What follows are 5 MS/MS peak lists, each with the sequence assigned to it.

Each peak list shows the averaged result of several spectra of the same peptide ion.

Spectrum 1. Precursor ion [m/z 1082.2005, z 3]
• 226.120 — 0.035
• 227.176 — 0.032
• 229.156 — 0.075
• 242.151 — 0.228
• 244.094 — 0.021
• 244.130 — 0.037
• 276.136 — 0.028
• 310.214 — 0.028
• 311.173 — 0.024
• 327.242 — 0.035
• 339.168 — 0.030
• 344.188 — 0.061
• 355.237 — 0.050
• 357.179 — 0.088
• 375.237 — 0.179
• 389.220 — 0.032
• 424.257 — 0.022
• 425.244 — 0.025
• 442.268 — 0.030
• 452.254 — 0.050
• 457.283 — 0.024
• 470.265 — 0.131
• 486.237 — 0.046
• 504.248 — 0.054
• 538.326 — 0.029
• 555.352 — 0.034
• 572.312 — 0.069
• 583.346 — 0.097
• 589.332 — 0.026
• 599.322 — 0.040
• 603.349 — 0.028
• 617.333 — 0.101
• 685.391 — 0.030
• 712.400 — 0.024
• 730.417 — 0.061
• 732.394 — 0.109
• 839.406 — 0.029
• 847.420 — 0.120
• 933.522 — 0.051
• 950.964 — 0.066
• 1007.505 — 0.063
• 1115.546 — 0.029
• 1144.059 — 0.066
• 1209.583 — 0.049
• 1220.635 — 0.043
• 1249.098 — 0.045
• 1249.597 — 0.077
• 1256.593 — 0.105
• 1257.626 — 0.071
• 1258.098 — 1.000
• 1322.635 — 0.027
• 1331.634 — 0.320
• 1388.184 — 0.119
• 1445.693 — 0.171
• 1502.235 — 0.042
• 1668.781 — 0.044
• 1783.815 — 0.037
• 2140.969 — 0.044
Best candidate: GALLDLFPMGSELPYRLDFFDDEIDSLR
Estimated confidence: confident
Calculated monoisotopic mass: 3243.5798 Da; Order taken from the database: G1-L3, S11-E12, P14-D18, F19-D21, I24-D25, S26-R28
Identified fragments:
• 226.120 — 0.035 none
• 227.176 — 0.032 internal LL
• 229.156 — 0.075 none
• 242.151 — 0.228 b3
• 244.094 — 0.021 none
• 244.130 — 0.037 none
• 276.136 — 0.028 none
• 310.214 — 0.028 none
• 311.173 — 0.024 none
• 327.242 — 0.035 a4
• 339.168 — 0.030 none
• 344.188 — 0.061 none
• 355.237 — 0.050 b4
• 357.179 — 0.088 none
• 375.237 — 0.179 y3
• 389.220 — 0.032 none
• 424.257 — 0.022 none
• 425.244 — 0.025 none
• 442.268 — 0.030 a5
• 452.254 — 0.050 b5-H2O
• 457.283 — 0.024 none
• 470.265 — 0.131 b5
• 486.237 — 0.046 none
• 504.248 — 0.054 none
• 538.326 — 0.029 none
• 555.352 — 0.034 a6
• 572.312 — 0.069 none
• 583.346 — 0.097 b6
• 589.332 — 0.026 none
• 599.322 — 0.040 none
• 603.349 — 0.028 y5
• 617.333 — 0.101 none
• 685.391 — 0.030 none
• 712.400 — 0.024 b7-H2O
• 730.417 — 0.061 b7
• 732.394 — 0.109 y6
• 839.406 — 0.029 none
• 847.420 — 0.120 y7
• 933.522 — 0.051 none
• 950.964 — 0.066 y15(2+)
• 1007.505 — 0.063 y16(2+)
• 1115.546 — 0.029 y18(2+)
• 1144.059 — 0.066 y19(2+)
• 1209.583 — 0.049 y20(2+)
• 1220.635 — 0.043 none
• 1249.098 — 0.045 y21-H2O(2+)
• 1249.597 — 0.077 y21-NH3(2+)
• 1256.593 — 0.105 y10
• 1257.626 — 0.071 none
• 1258.098 — 1.000 y21(2+)
• 1322.635 — 0.027 y22-H2O(2+)
• 1331.634 — 0.320 y22(2+)
• 1388.184 — 0.119 y23(2+)
• 1445.693 — 0.171 y24(2+)
• 1502.235 — 0.042 y25(2+)
• 1668.781 — 0.044 none
• 1783.815 — 0.037 none
• 2140.969 — 0.044 none

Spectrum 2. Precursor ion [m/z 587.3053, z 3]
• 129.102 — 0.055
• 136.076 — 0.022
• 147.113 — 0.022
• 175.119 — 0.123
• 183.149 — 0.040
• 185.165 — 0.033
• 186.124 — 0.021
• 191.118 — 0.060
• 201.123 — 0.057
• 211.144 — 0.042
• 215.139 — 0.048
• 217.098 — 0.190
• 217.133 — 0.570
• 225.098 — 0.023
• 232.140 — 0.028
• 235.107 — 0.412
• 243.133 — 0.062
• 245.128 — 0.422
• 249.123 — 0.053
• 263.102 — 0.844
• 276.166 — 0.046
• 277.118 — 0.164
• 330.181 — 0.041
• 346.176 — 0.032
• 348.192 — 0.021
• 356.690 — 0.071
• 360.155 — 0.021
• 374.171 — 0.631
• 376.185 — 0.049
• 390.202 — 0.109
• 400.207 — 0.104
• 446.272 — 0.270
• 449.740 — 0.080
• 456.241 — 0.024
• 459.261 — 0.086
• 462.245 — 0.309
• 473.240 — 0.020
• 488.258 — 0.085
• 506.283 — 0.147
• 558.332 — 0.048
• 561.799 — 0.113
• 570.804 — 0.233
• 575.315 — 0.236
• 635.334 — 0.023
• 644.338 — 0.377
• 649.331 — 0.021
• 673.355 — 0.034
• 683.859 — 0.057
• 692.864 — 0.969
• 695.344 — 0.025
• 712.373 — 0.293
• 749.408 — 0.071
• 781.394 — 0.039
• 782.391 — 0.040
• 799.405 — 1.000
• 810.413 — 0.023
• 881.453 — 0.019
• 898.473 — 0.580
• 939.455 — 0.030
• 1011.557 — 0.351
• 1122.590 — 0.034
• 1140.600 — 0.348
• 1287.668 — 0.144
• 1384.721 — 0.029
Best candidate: FDIPFELVSHEGLTR
Estimated confidence: confident
Calculated monoisotopic mass: 1758.8941 Da; Order taken from the database: F1-D2, G12-L13
Identified fragments:
• 129.102 — 0.055 none
• 136.076 — 0.022 none
• 147.113 — 0.022 none
• 175.119 — 0.123 y1
• 183.149 — 0.040 internal IP-CO
• 185.165 — 0.033 none
• 186.124 — 0.021 y3-H2O(2+)
• 191.118 — 0.060 none
• 201.123 — 0.057 none
• 211.144 — 0.042 internal IP
• 215.139 — 0.048 internal LT
• 217.098 — 0.190 none
• 217.133 — 0.570 internal PF-CO
• 225.098 — 0.023 internal SH
• 232.140 — 0.028 none
• 235.107 — 0.412 a2
• 243.133 — 0.062 internal EL
• 245.128 — 0.422 internal PF
• 249.123 — 0.053 internal FE-CO
• 263.102 — 0.844 b2
• 276.166 — 0.046 y2
• 277.118 — 0.164 internal FE
• 330.181 — 0.041 none
• 346.176 — 0.032 none
• 348.192 — 0.021 a3
• 356.690 — 0.071 y6(2+)
• 360.155 — 0.021 none
• 374.171 — 0.631 internal PFE
• 376.185 — 0.049 b3
• 390.202 — 0.109 internal FEL
• 400.207 — 0.104 y7(2+)
• 446.272 — 0.270 y4
• 449.740 — 0.080 y8(2+)
• 456.241 — 0.024 none
• 459.261 — 0.086 none
• 462.245 — 0.309 y12(3+)
• 473.240 — 0.020 b4
• 488.258 — 0.085 none
• 506.283 — 0.147 y9(2+)
• 558.332 — 0.048 none
• 561.799 — 0.113 y10-H2O(2+)
• 570.804 — 0.233 y10(2+)
• 575.315 — 0.236 y5
• 635.334 — 0.023 y11-H2O(2+)
• 644.338 — 0.377 y11(2+)
• 649.331 — 0.021 none
• 673.355 — 0.034 internal PFELVS
• 683.859 — 0.057 y12-H2O(2+)
• 692.864 — 0.969 y12(2+)
• 695.344 — 0.025 y6-NH3
• 712.373 — 0.293 y6
• 749.408 — 0.071 y13(2+)
• 781.394 — 0.039 y7-H2O
• 782.391 — 0.040 y7-H2O+i
• 799.405 — 1.000 y7
• 810.413 — 0.023 none
• 881.453 — 0.019 y8-NH3
• 898.473 — 0.580 y8
• 939.455 — 0.030 none
• 1011.557 — 0.351 y9
• 1122.590 — 0.034 y10-H2O
• 1140.600 — 0.348 y10
• 1287.668 — 0.144 y11
• 1384.721 — 0.029 y12

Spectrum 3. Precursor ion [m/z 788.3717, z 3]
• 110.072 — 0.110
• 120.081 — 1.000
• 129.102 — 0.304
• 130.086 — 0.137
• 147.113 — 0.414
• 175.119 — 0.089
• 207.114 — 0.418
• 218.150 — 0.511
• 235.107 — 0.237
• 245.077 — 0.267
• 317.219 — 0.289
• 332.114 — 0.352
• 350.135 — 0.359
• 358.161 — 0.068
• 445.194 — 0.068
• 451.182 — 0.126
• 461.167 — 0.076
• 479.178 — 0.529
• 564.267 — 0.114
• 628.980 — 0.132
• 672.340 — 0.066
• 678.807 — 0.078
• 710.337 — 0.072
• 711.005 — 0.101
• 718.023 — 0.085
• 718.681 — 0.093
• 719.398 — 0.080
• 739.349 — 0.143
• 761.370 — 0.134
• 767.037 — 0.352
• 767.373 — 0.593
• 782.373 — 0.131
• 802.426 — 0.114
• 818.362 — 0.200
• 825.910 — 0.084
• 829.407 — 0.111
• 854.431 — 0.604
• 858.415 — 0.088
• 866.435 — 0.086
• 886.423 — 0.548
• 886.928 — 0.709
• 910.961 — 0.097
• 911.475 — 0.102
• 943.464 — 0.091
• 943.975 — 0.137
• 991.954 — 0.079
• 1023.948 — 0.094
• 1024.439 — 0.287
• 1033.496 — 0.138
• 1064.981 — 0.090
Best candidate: FSDEIGGHLM[Oxidation]SGHIM[Oxidation]TTAEVAK
Estimated confidence: fairly confident
Calculated monoisotopic mass: 2362.0933 Da; Order taken from the database: H8-I14, T16-E19
Identified fragments:
• 110.072 — 0.110 imm H
• 120.081 — 1.000 imm F
• 129.102 — 0.304 y1-H2O
• 130.086 — 0.137 y1-NH3
• 147.113 — 0.414 y1
• 175.119 — 0.089 none
• 207.114 — 0.418 a2
• 218.150 — 0.511 y2
• 235.107 — 0.237 b2
• 245.077 — 0.267 internal DE
• 317.219 — 0.289 y3
• 332.114 — 0.352 internal SDE
• 350.135 — 0.359 b3
• 358.161 — 0.068 internal DEI
• 445.194 — 0.068 internal SDEI
• 451.182 — 0.126 a4
• 461.167 — 0.076 b4-H2O
• 479.178 — 0.529 b4
• 564.267 — 0.114 none
• 628.980 — 0.132 none
• 672.340 — 0.066 none
• 678.807 — 0.078 none
• 710.337 — 0.072 y20(3+)
• 711.005 — 0.101 none
• 718.023 — 0.085 none
• 718.681 — 0.093 none
• 719.398 — 0.080 y7
• 739.349 — 0.143 y21(3+)
• 761.370 — 0.134 none
• 767.037 — 0.352 precursor-CH4SO(3+)
• 767.373 — 0.593 precursor-CH4SO(3+)+i
• 782.373 — 0.131 precursor-H2O(3+)
• 802.426 — 0.114 y8-CH4SO
• 818.362 — 0.200 none
• 825.910 — 0.084 none
• 829.407 — 0.111 y15(2+)
• 854.431 — 0.604 y17-CH4SO(2+)
• 858.415 — 0.088 none
• 866.435 — 0.086 y8
• 886.423 — 0.548 y17(2+)
• 886.928 — 0.709 y17(2+)+i
• 910.961 — 0.097 none
• 911.475 — 0.102 none
• 943.464 — 0.091 none
• 943.975 — 0.137 none
• 991.954 — 0.079 none
• 1023.948 — 0.094 b19(2+)
• 1024.439 — 0.287 none
• 1033.496 — 0.138 none
• 1064.981 — 0.090 none

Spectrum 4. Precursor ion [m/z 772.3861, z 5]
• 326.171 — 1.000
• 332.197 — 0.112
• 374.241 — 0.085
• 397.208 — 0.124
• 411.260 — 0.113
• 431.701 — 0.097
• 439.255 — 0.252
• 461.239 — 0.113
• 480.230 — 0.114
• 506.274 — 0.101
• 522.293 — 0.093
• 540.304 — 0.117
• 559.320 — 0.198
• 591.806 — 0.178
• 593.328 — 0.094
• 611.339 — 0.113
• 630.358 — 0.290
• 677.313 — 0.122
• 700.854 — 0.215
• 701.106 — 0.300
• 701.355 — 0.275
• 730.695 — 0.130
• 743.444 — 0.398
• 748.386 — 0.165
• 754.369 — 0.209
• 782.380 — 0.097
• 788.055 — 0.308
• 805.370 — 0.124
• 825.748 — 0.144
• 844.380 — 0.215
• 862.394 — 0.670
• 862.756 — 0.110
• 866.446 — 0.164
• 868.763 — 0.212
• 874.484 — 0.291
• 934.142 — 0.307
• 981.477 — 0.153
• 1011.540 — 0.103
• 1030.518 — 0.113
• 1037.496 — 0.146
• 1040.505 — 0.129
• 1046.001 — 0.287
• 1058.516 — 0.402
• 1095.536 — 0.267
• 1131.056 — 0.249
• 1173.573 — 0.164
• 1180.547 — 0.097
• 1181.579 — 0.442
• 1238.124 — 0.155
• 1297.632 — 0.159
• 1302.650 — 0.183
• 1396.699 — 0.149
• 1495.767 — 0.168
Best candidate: FLAETDQGPVPVEITAVEDDHVVVDGNHMLAGQNLK
Estimated confidence: confident
Calculated monoisotopic mass: 3856.8942 Da; Order taken from the database: F1-A3, T5-D6, P9-V10, P11-V12, H21-V22, G26-N27, G32-Q33, N34-K36
Identified fragments:
• 326.171 — 1.000 internal PVE
• 332.197 — 0.112 b3
• 374.241 — 0.085 y3
• 397.208 — 0.124 none
• 411.260 — 0.113 none
• 431.701 — 0.097 none
• 439.255 — 0.252 internal PVEI
• 461.239 — 0.113 b4
• 480.230 — 0.114 none
• 506.274 — 0.101 y9(2+)
• 522.293 — 0.093 internal PVPVE
• 540.304 — 0.117 internal PVEIT
• 559.320 — 0.198 y5
• 591.806 — 0.178 y11(2+)
• 593.328 — 0.094 none
• 611.339 — 0.113 internal PVEITA
• 630.358 — 0.290 y6
• 677.313 — 0.122 b6
• 700.854 — 0.215 none
• 701.106 — 0.300 none
• 701.355 — 0.275 none
• 730.695 — 0.130 y20(3+)
• 743.444 — 0.398 y7
• 748.386 — 0.165 y14(2+)
• 754.369 — 0.209 y21(3+)
• 782.380 — 0.097 none
• 788.055 — 0.308 y22(3+)
• 805.370 — 0.124 b7
• 825.748 — 0.144 y23(3+)
• 844.380 — 0.215 b8-H2O
• 862.394 — 0.670 b8
• 862.756 — 0.110 none
• 866.446 — 0.164 y16(2+)
• 868.763 — 0.212 y24(3+)
• 874.484 — 0.291 y8
• 934.142 — 0.307 y26(3+)
• 981.477 — 0.153 y18(2+)
• 1011.540 — 0.103 y9
• 1030.518 — 0.113 a10
• 1037.496 — 0.146 y19-NH3(2+)
• 1040.505 — 0.129 b10-H2O
• 1046.001 — 0.287 y19(2+)
• 1058.516 — 0.402 b10
• 1095.536 — 0.267 y20(2+)
• 1131.056 — 0.249 y21(2+)
• 1173.573 — 0.164 b22-NH3(2+)
• 1180.547 — 0.097 none
• 1181.579 — 0.442 y22(2+)
• 1238.124 — 0.155 y23(2+)
• 1297.632 — 0.159 y12
• 1302.650 — 0.183 y24(2+)
• 1396.699 — 0.149 y13
• 1495.767 — 0.168 y14

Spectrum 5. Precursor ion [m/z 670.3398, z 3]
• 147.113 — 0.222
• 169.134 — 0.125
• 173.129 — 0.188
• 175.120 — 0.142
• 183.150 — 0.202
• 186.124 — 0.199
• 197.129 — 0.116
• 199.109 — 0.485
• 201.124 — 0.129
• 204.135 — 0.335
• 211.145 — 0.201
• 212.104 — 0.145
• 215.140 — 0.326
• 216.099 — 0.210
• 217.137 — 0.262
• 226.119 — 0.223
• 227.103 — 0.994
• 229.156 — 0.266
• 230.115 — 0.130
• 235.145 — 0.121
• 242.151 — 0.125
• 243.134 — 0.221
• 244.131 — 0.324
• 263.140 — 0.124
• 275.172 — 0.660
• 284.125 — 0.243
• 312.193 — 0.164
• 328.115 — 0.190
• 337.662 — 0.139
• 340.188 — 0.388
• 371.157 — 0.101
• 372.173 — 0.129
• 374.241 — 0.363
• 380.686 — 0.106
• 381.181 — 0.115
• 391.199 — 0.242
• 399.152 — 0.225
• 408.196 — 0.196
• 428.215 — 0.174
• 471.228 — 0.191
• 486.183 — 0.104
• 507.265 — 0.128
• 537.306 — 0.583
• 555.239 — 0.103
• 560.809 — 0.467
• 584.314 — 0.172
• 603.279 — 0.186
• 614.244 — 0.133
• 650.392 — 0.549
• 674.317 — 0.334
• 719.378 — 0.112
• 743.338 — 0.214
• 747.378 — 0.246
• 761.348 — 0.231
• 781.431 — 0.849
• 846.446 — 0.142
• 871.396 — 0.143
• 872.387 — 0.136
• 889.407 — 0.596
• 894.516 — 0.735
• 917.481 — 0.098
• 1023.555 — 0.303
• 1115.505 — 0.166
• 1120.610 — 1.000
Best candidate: FKDPDASQPEIMLYVAGK
Estimated confidence: confident
Calculated monoisotopic mass: 2007.9976 Da; Order taken from the database: F1-D3, P4-D5
Identified fragments:
• 147.113 — 0.222 y1
• 169.134 — 0.125 none
• 173.129 — 0.188 none
• 175.120 — 0.142 none
• 183.150 — 0.202 none
• 186.124 — 0.199 y2-H2O
• 197.129 — 0.116 none
• 199.109 — 0.485 internal PE-CO
• 201.124 — 0.129 none
• 204.135 — 0.335 y2
• 211.145 — 0.201 none
• 212.104 — 0.145 none
• 215.140 — 0.326 internal EI-CO
• 216.099 — 0.210 internal SQ
• 217.137 — 0.262 none
• 226.119 — 0.223 internal QP
• 227.103 — 0.994 internal PE
• 229.156 — 0.266 none
• 230.115 — 0.130 none
• 235.145 — 0.121 internal YV-CO
• 242.151 — 0.125 none
• 243.134 — 0.221 internal EI
• 244.131 — 0.324 internal KD
• 263.140 — 0.124 internal YV
• 275.172 — 0.660 y3
• 284.125 — 0.243 internal PDA
• 312.193 — 0.164 none
• 328.115 — 0.190 internal DPD
• 337.662 — 0.139 b6(2+)
• 340.188 — 0.388 internal PEI
• 371.157 — 0.101 internal PDAS
• 372.173 — 0.129 b7-H2O(2+)
• 374.241 — 0.363 y4
• 380.686 — 0.106 none
• 381.181 — 0.115 b7(2+)
• 391.199 — 0.242 b3
• 399.152 — 0.225 internal DPDA
• 408.196 — 0.196 internal MLY
• 428.215 — 0.174 none
• 471.228 — 0.191 b4-NH3
• 486.183 — 0.104 none
• 507.265 — 0.128 internal MLYV
• 537.306 — 0.583 y5
• 555.239 — 0.103 none
• 560.809 — 0.467 y10(2+)
• 584.314 — 0.172 internal PEIML
• 603.279 — 0.186 b5
• 614.244 — 0.133 none
• 650.392 — 0.549 y6
• 674.317 — 0.334 b6
• 719.378 — 0.112 none
• 743.338 — 0.214 b7-H2O
• 747.378 — 0.246 internal PEIMLY
• 761.348 — 0.231 b7
• 781.431 — 0.849 y7
• 846.446 — 0.142 none
• 871.396 — 0.143 b8-H2O
• 872.387 — 0.136 b8-NH3
• 889.407 — 0.596 b8
• 894.516 — 0.735 y8
• 917.481 — 0.098 none
• 1023.555 — 0.303 y9
• 1115.505 — 0.166 b10
• 1120.610 — 1.000 y10

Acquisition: The biological source of the sample is Escherichia coli. Tandem mass spectra were obtained by HCD.